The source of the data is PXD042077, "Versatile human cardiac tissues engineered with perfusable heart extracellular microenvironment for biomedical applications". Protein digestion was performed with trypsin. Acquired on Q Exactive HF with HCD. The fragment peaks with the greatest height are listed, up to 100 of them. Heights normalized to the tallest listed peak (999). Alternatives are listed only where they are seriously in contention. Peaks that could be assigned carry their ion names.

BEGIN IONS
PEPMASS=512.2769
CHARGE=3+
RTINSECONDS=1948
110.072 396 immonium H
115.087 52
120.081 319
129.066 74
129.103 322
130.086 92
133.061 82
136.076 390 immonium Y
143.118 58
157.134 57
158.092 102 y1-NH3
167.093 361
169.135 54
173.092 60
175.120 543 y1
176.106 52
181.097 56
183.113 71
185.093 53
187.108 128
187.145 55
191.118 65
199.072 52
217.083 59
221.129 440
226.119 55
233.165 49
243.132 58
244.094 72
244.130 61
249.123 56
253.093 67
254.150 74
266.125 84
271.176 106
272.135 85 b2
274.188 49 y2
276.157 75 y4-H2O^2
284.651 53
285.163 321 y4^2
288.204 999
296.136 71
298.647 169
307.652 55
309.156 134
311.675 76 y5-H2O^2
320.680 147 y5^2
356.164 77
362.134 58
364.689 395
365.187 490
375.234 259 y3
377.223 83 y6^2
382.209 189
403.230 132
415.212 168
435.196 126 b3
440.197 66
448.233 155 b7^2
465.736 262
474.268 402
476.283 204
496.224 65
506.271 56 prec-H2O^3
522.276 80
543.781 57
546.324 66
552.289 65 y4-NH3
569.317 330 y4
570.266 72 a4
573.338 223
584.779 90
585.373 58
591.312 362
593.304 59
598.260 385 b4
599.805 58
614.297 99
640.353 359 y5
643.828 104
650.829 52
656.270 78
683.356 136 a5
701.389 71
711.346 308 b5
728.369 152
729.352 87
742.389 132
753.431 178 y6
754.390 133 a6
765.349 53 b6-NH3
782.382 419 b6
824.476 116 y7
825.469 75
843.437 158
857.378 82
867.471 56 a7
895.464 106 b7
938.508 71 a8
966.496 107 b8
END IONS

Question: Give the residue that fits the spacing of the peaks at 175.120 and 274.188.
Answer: Measured gap 99.068 versus residue mass 99.068: a match to valine (V).

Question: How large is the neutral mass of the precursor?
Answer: 1533.809 Da = 3 × (m/z − 1.00728).

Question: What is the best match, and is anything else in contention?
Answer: RDYYLALAH[Carbamidomethyl]TVR (90%)

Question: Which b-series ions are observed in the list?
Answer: b2, b3, b4, b5, b6, b7 and b8.

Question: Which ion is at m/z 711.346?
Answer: m/z 711.346, ion b5, the first 5 residues (RDYYL), charge 1+.

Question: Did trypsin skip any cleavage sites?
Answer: Count: 1. Location: after R1.

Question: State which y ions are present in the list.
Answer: y1, y2, y3, y4, y5, y6 and y7.